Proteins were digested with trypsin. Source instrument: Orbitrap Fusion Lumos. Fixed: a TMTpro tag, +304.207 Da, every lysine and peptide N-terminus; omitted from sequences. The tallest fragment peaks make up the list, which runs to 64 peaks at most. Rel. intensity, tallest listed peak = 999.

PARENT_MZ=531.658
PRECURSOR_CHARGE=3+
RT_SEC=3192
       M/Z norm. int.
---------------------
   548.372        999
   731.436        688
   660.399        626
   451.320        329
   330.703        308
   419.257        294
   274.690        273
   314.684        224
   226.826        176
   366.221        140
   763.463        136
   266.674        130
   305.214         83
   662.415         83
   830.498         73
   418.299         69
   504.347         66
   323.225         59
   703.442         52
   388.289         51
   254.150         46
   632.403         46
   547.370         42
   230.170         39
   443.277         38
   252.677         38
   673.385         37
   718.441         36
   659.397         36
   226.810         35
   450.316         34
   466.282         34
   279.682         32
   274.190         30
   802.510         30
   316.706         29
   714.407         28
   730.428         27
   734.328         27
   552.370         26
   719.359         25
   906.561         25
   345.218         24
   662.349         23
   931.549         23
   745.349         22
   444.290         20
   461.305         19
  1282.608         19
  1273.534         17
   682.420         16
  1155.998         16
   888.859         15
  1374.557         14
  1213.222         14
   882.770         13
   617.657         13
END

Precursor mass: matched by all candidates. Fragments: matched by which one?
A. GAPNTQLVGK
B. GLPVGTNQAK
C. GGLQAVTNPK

Candidate C, GGLQAVTNPK. Ion types: b and y; matched: 1 for A, 1 for B and 10 for C.

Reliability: 99%
Peak identities:
| m/z | ion |
|---|---|
| 274.690 | y2++ |
| 305.214 | intact tag |
| 419.257 | b2 |
| 451.320 | y1 |
| 504.347 | a3 |
| 548.372 | y2 |
| 632.403 | a4 |
| 660.399 | b4 |
| 662.415 | y3 |
| 703.442 | a5 |
| 714.407 | b5-NH3 |
| 731.436 | b5 |
| 763.463 | y4 |
| 802.510 | a6 |
| 830.498 | b6 |
| 931.549 | b7 |